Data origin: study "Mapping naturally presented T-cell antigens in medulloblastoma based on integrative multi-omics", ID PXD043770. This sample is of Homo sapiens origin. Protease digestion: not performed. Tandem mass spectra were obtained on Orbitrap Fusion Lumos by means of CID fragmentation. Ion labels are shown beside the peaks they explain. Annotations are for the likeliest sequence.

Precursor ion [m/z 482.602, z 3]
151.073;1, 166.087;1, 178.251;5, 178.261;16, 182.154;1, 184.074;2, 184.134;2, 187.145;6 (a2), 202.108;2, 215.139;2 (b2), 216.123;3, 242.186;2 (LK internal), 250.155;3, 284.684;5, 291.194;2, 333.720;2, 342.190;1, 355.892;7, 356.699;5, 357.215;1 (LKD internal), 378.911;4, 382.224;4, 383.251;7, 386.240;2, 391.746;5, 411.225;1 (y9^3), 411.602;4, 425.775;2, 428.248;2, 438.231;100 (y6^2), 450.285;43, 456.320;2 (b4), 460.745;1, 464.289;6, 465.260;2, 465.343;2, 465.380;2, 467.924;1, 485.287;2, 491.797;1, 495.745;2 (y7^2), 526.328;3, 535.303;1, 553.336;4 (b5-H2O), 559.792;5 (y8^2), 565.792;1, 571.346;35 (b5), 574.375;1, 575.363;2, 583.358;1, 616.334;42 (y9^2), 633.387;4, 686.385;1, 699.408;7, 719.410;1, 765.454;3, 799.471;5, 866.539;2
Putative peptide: TILKDSRFFRY - 90%
PTMs: none | Explained intensity: 53% | Bonds covered: 4 of 10 | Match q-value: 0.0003 | Source protein: Attractin (ATRN, O75882) | Location: 545-555 | Taxon: Homo sapiens | Observed mass: 1444.784 Da